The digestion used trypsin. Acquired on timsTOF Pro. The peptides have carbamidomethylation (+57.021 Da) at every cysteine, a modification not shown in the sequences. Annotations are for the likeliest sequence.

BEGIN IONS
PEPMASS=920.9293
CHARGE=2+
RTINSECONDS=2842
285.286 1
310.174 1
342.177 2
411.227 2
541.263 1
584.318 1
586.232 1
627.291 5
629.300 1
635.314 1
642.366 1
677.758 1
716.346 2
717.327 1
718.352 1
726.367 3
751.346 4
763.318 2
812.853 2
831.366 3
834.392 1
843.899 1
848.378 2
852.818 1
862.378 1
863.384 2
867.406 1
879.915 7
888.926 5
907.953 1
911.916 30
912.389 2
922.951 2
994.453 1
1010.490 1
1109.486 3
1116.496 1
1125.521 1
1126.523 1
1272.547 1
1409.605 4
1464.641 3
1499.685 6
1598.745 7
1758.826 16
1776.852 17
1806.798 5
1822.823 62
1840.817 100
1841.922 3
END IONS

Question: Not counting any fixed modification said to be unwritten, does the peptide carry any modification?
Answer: Yes. Mods: oxidation on M4.

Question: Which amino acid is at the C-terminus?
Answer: K, that is, lysine.

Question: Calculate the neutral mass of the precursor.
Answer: The calculation (m/z − 1.00728) × 2 returns 1839.844 Da.

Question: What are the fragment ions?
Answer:
310.174  y2
342.177  b3
411.227  y3
586.232  b5-NH3
627.291  y5
716.346  b6
726.367  y6
831.366  b7
848.378  y14-NH3^2+
888.926  prec-CH4SO^2+
911.916  prec-H2O^2+
1010.490  y8
1125.521  y9
1126.523  y9 isotope
1499.685  y12
1598.745  y13

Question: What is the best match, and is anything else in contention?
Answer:
* QNVM[+15.9949]NLDFHVSETYK - 0.99